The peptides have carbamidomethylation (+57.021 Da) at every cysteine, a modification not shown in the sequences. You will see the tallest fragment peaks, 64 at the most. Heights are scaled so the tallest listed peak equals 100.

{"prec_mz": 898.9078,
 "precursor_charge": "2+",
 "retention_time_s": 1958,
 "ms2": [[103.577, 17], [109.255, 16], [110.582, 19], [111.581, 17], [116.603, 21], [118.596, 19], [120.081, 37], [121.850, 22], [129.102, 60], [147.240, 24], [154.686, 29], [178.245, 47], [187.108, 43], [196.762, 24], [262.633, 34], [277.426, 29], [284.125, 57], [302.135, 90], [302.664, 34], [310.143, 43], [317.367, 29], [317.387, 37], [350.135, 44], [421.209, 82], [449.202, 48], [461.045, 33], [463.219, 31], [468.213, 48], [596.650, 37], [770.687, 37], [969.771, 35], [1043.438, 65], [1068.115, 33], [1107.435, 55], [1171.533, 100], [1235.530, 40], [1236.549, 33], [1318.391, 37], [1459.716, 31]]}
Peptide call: VSDFIKYDM[Oxidation]VDGTM[Dioxidation]K (highly likely)
Intensity explained: 55%
Bond coverage: 7 of 14
Precursor neutral mass: 1795.801 Da
Residues the ladder does not order: V1-S2, Y7-D11, G12-T13, M14-K15
Peak annotations: 120.081 immonium F | 129.102 y1-18 | 187.108 b2 | 284.125 b3-18 | 302.135 b3 | 310.143 y2 | 350.135 SDF internal | 421.209 a4 | 449.202 b4 | 463.219 SDFI internal | 468.213 y4 | 1043.438 y9-64 | 1107.435 y9 | 1171.533 y10-64 | 1235.530 y10

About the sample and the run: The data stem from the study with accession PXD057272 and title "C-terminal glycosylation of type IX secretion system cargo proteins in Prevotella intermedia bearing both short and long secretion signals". Sample origin: Prevotella intermedia ATCC 25611 = DSM 20706. The sample: strain: ATCC 25611; medium: brain-heart infusion and tryptic soy broth with hemin, vitamin K and cysteine; time: 24 h growth. Protein cleavage by trypsin. Acquisition was done on Orbitrap Fusion Lumos.